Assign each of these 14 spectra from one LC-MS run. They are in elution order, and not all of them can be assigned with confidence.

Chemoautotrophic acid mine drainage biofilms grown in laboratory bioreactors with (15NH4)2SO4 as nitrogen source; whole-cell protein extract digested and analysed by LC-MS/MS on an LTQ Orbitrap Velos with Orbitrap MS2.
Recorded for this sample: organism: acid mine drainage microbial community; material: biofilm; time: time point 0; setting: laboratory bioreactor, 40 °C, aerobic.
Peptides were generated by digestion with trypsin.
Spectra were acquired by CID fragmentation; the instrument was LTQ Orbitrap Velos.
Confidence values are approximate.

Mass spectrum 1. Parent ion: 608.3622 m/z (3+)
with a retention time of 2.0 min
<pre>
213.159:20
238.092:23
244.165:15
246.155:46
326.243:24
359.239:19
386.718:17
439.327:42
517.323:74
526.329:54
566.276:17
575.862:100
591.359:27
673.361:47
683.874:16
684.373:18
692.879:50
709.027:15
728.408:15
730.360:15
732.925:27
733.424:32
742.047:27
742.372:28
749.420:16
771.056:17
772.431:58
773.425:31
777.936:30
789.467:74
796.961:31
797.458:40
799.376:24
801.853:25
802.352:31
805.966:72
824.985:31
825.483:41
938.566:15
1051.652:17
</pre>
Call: IVILGGGVAGTIVANQ[+0.9840]LAR
Match probability: 65%
Other contenders: IVILGGGVAGTIVAN[+0.9840]QLAR, probability 25%
Localization is not certain.
Precursor neutral mass: 1822.065 Da
What each peak is (best match): y17^2 805.966, y7 772.431, y15^2 692.879, y6 673.361, y2 246.155, b4 439.327, y17-H2O^2+i 797.458, y17-H2O^2 796.961, b3 326.243, b2 213.159, y3 359.239, y15-H2O^2+i 684.373, b12 1051.652, y7^2 386.718, y15-H2O^2 683.874, y16^2 749.420, b11 938.566

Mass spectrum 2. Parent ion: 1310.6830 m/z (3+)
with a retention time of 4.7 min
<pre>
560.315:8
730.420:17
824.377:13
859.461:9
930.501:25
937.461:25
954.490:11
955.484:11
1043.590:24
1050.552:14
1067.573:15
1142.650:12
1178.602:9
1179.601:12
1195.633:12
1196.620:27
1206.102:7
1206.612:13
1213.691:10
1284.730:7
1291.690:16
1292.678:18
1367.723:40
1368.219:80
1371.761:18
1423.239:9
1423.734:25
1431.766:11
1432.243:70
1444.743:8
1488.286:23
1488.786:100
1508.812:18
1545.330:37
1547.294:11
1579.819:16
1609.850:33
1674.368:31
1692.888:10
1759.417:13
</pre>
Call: LGNQGLEEIIQ[+0.9840]LPLSAEESSQLAHSAAVIAEGISALNR
Match probability: 80%
Other contenders: LGNQGLEEIIQLPLSAEESSQ[+0.9840]LAHSAAVIAEGISALNR, probability 10%; other, probability 10%
Localization is not certain.
Precursor neutral mass: 3929.027 Da
What each peak is (best match): y29^2 1488.786, y27^2+i 1368.219, y28^2 1432.243, y27^2 1367.723, y30^2 1545.330, y31^2 1609.850, y32^2 1674.368, b11 1196.620, y28-NH3^2 1423.734, b9-NH3 937.461, y9 930.501, y10 1043.590, y14 1371.761, y15 1508.812, b12-NH3 1292.678, y7 730.420, b12-H2O 1291.690, b10 1067.573, b10-NH3 1050.552, y34^2 1759.417, b8-NH3 824.377, y24^2+i 1206.612, b11-H2O+i 1179.601, y11 1142.650, b9 954.490, y12 1213.691, y28-H2O^2 1423.239, y8 859.461, b11-H2O 1178.602, y5 560.315, y13 1284.730, y24^2 1206.102

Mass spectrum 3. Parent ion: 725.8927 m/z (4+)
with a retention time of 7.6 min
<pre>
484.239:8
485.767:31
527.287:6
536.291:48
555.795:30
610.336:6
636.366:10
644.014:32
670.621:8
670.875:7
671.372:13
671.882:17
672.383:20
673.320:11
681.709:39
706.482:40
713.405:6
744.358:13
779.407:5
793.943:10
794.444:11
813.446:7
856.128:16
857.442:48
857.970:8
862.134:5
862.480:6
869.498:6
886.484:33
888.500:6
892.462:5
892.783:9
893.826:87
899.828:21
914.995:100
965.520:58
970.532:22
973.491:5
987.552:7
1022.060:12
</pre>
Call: AMLEDIAILTGGQMIAEDLGLKLENLK as its M+1 isotope
Match probability: 90%
Other contenders: none in contention
Share of listed intensity explained: 57%
Precursor neutral mass: 2899.542 Da (M+1 peak)
What each peak is: y17^2 914.995, y18^2 965.520, b8 857.442, y19^3 681.709, y16^2 886.484, y18^3 644.014, b9 970.532, y25^3 899.828, y12^2+i 672.383, y12^2 671.882, b7 744.358, y19^2 1022.060, b6 673.320, y14^2+i 794.444, y11^2 636.366, y14^2 793.943, y15^2 857.970, y17^3 610.336, y24^3 862.134

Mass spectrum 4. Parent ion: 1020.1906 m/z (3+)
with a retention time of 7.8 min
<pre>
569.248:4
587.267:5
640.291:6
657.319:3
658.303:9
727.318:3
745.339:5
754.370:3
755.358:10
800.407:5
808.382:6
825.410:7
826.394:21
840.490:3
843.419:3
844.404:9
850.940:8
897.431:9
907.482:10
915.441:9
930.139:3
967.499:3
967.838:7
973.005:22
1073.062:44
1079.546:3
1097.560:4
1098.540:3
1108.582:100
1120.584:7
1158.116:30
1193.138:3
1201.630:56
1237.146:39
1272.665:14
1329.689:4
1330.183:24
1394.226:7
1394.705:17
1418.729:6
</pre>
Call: SALQ[+0.9840]NAASVASLMLTTEVMIADIPEKEPK
Match probability: 60%
Other contenders: SALQN[+0.9840]AASVASLMLTTEVMIADIPEKEPK, probability 30%; other, probability 10%
Localization is not certain.
Precursor neutral mass: 3057.550 Da
What each peak is (best match): y20^2 1108.582, y22^2 1201.630, y19^2 1073.062, y23^2 1237.146, y21^2 1158.116, y17^2 973.005, b9-NH3 826.394, y24^2 1272.665, y16^2 907.482, b10-NH3 897.431, y15^2 850.940, b9-H2O 825.410, y27^3+i 967.838, y26^2 1394.226, b7-NH3 640.291, y25^2 1329.689, y27^3 967.499, y7 840.490, b9 843.419, b7 657.319, b8-NH3 727.318

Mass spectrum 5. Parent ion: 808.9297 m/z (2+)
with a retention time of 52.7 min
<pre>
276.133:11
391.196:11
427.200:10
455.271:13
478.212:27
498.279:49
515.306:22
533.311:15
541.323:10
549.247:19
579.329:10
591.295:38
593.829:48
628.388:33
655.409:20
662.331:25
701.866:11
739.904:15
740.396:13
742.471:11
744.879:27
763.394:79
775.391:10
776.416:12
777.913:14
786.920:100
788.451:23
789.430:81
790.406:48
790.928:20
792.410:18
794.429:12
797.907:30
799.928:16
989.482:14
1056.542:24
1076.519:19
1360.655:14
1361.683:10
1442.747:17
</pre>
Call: VRDITRAM[+15.9949]EEKPR
Match probability: 30%
Other contenders: KKLQ[+0.9840]EIIQ[+0.9840]NDETR, probability 20%; other, probability 50%
Precursor neutral mass: 1615.845 Da
What each peak is (best match): b12 1442.747, precursor-H2O^2 799.928, y11 1361.683

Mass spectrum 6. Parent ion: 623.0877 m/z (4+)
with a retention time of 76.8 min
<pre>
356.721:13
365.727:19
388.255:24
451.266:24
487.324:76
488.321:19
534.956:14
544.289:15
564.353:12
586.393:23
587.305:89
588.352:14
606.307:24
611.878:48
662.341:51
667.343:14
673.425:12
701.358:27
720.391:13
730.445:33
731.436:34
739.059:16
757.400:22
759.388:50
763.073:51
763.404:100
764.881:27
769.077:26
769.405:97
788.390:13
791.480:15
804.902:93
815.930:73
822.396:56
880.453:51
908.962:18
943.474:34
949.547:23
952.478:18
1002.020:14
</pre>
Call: ALEEPLRQISHN[+0.9840]AGLEGSVVLQK
Match probability: 45%
Other contenders: ALEEPLRQ[+0.9840]ISHNAGLEGSVVLQK, probability 40%; other, probability 15%
Localization is not certain.
Precursor neutral mass: 2488.322 Da
What each peak is (best match): b16^3 587.305, y4 487.324, b15^2 815.930, b16^2 880.453, b14^2 759.388, b18-H2O^2 943.474, y7 730.445, y21^3 769.077, y3 388.255, b17^3 606.307, y5 586.393, y7^2 365.727, b18^2 952.478, b17^2 908.962, b21^3 739.059, b15^3 544.289, b19^2 1002.020, y7-H2O^2 356.721, y6 673.425

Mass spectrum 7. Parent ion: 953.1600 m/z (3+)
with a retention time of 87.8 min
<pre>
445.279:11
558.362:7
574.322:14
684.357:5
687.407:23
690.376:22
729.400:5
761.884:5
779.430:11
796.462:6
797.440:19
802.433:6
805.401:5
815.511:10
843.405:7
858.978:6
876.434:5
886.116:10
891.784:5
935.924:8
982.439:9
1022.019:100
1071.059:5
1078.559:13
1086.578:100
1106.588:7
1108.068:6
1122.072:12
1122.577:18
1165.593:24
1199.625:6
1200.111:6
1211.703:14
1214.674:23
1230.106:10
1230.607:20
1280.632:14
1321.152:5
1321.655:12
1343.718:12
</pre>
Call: LALTQ[+0.9840]SSIPFIYGNYGDTNAVASGLKR
Match probability: 90%
Other contenders: none in contention
Error: -2.7 ppm
Share of listed intensity explained: 42%
Precursor neutral mass: 2856.458 Da
What each peak is: y19^2 1022.019, y22^2 1165.593, y23^2+i 1230.607, b8-H2O 797.440, y21^2+i 1122.577, y24^2 1280.632, y20^2 1078.559, y21^2 1122.072, y23^2 1230.106, y16^2 843.405, b7-H2O 684.357, y25^3 891.784, y15^2 761.884

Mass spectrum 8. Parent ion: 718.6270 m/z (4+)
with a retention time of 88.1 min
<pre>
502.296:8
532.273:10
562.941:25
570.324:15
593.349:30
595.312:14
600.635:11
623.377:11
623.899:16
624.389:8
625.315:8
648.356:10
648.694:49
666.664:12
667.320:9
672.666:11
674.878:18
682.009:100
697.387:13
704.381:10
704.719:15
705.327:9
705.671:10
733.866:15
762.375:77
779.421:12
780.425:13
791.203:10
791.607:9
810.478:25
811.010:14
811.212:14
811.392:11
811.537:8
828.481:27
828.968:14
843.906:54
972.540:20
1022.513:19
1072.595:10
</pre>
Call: LALTQTSIPFIYGNYGDTN[+0.9840]AVASGLKR
Match probability: 45%
Other contenders: LALTQTSIPFIYGN[+0.9840]YGDTNAVASGLKR, probability 5%; other, probability 50%
Localization is not certain.
Precursor neutral mass: 2870.479 Da
What each peak is (best match): y19^3 682.009, y15^2 762.375, y16^2 843.906, b8 828.481, y16^3 562.941, b8-H2O 810.478, y19^2 1022.513, y14^2 733.866, y12^2 595.312, b7-H2O 697.387, y17^3 600.635, b10 1072.595

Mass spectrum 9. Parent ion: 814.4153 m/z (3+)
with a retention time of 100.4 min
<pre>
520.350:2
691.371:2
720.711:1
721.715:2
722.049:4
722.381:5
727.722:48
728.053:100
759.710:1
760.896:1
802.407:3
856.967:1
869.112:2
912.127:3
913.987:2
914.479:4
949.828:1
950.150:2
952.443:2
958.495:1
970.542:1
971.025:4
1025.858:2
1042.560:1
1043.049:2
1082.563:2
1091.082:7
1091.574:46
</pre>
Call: QMPGSLDQ[+0.9840]ALAALEKDHDFLLK
Match probability: 75%
Other contenders: other, probability 25%
Precursor neutral mass: 2440.224 Da
What each peak is: y20^3 728.053, y20^2 1091.574, y16^2 914.479, y17^2 971.025, b18-H2O^2 952.443, y4 520.350, y19^2 1043.049, y20-H2O^2 1082.563, y15^2 856.967

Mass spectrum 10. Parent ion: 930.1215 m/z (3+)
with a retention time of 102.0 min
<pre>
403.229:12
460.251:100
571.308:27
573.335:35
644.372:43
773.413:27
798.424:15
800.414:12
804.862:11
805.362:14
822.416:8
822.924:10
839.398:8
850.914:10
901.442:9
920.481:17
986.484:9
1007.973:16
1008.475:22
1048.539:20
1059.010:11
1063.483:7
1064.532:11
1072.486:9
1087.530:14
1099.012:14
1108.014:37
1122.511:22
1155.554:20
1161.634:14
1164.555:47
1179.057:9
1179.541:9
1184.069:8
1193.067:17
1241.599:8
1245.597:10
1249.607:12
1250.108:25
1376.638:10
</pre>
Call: IDQTLTQDATGTMSYLQFEALGLDR as its M+1 isotope
Match probability: 99%
Other contenders: none in contention
Share of listed intensity explained: 52%
Precursor neutral mass: 2787.343 Da (M+1 peak)
What each peak is: y4 460.251, y6 644.372, y5 573.335, b5 571.308, y7 773.413, y9 1048.539, y8 920.481, y10 1161.634, b10 1087.530, b7 800.414, y3 403.229, b13 1376.638, y14^2+i 822.924, b12 1245.597, y15^2 850.914, y16^2 901.442, b9 986.484, y14^2 822.416

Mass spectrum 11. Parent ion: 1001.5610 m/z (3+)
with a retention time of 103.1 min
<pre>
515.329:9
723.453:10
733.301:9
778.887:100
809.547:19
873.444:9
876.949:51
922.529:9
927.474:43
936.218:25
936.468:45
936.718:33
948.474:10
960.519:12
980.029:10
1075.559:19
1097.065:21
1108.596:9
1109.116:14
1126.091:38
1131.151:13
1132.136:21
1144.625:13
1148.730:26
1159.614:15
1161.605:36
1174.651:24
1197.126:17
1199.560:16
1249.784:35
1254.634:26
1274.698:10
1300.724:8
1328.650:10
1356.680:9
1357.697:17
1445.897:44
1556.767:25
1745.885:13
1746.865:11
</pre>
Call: VIEIIKLPEITPVPNANPFQ[+0.9840]DGVINLR as its M+2 isotope
Match probability: 40%
Other contenders: VIEIIKLPEITPVPNANPFQDGVIN[+0.9840]LR as its M+2 isotope, probability 10%; other, probability 50%
Precursor neutral mass: 3001.661 Da (M+2 peak)
What each peak is (best match): b13 1445.897, b11 1249.784, b10 1148.730, b7 809.547, y10 1159.614, b13^2 723.453, y4 515.329

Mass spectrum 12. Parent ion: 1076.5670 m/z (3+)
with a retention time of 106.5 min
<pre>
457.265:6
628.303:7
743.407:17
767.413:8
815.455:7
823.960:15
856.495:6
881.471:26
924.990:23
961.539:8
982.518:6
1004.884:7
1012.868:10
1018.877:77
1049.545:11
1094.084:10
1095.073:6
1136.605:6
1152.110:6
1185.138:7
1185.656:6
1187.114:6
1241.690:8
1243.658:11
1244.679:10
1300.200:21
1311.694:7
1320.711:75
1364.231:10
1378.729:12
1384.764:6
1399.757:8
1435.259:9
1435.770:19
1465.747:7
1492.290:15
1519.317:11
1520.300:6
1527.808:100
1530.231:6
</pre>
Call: ALHNIAEALLEKETLDSPQIDALIQAANAPG as its M+1 isotope
Match probability: 90%
Other contenders: none in contention
Share of listed intensity explained: 49%
Precursor neutral mass: 3226.679 Da (M+1 peak)
What each peak is: b29^2 1527.808, b16^2 881.471, b17^2 924.990, b24^2 1300.200, b27^2+i 1435.770, b15^2 823.960, b28^2 1492.290, y14 1378.729, b23^2 1243.658, b20^2 1094.084, b25^2 1364.231, b27^2 1435.259, b14^2 767.413, b26^2 1399.757, y15 1465.747, y7 628.303, b22^2 1187.114

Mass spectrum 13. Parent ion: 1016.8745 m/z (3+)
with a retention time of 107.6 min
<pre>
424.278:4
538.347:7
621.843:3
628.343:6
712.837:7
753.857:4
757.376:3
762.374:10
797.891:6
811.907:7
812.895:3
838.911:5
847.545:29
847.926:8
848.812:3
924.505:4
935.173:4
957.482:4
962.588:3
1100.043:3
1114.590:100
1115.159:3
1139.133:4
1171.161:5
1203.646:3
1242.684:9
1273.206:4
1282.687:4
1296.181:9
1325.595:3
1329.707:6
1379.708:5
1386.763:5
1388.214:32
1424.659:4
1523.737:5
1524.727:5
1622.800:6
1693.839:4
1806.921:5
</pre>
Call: NYLN[+0.9840]SDLFNKDVVVALKPFLEAAPDVR
Match probability: 75%
Other contenders: NYLNSDLFN[+0.9840]KDVVVALKPFLEAAPDVR, probability 5%; other, probability 20%
Localization is not certain.
Precursor neutral mass: 3047.602 Da
What each peak is (best match): y10 1114.590, b25^2 1388.214, b13^2 762.374, y11 1242.684, b12^2 712.837, b14^2 811.907, y6 628.343, y24^2 1329.707, b14 1622.800, b16 1806.921, b25-NH3^2 1379.708, b15-NH3^2 838.911, b13+i 1524.727, y21^2 1171.161, b13 1523.737, y25^3 924.505, b12 1424.659, b15 1693.839, b13-NH3^2 753.857, y11^2 621.843, y7 757.376, b11 1325.595

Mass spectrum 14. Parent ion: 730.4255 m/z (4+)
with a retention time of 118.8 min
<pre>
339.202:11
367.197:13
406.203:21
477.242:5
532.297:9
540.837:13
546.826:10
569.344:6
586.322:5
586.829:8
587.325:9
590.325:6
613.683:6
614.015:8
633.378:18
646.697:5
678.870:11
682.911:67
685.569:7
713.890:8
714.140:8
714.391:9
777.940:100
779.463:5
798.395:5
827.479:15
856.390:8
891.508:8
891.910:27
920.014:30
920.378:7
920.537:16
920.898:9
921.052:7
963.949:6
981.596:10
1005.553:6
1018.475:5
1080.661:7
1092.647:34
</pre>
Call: VILKDLADIVGQVVVPIQ[+0.9840]NVTELKEGK
Match probability: 30%
Other contenders: VILKDLADIVGQVVVPIQN[+0.9840]VTELKEGK, probability 15%; other, probability 55%
Localization is not certain.
Precursor neutral mass: 2917.673 Da
What each peak is (best match): y14^2 777.940, b13^2 682.911, y17^2 920.014, b12^2 633.378, y15^2 827.479, b10^2 540.837, y12^2 678.870, b9 981.596, y16^2 891.508, y17^3+i 614.015, b10 1080.661, b11^2 569.344, y17^3 613.683, y18^3 646.697